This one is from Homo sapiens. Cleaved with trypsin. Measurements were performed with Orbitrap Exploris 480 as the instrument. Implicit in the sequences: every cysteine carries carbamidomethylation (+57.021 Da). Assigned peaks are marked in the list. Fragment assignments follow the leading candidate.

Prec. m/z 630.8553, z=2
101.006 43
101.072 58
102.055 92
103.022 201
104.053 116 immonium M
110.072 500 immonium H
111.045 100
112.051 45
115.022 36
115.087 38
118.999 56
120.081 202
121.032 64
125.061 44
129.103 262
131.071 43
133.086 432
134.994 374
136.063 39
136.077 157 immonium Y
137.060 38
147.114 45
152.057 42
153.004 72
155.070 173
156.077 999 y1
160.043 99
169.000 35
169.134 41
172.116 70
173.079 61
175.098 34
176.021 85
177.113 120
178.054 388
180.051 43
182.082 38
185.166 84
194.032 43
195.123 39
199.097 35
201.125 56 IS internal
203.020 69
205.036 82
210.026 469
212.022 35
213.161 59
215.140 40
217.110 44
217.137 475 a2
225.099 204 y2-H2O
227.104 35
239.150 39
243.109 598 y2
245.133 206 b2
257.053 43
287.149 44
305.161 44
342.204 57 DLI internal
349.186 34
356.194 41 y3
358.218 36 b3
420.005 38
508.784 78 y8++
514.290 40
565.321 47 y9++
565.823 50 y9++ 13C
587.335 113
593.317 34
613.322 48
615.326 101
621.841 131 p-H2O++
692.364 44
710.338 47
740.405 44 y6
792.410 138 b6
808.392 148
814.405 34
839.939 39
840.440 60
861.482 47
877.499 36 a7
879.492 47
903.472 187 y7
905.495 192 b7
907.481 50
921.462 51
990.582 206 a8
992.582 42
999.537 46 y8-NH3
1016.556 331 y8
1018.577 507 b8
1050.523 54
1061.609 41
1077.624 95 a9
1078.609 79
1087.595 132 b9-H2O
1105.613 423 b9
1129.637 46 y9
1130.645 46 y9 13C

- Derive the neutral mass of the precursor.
  The neutral mass is 1259.696 Da, from (m/z − 1.00728) × 2.

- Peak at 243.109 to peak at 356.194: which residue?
  That is a gap of 113.085, so it matches leucine or isoleucine (L/I) (residue mass 113.084).

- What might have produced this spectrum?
  - MIIYRDLISH [0.99]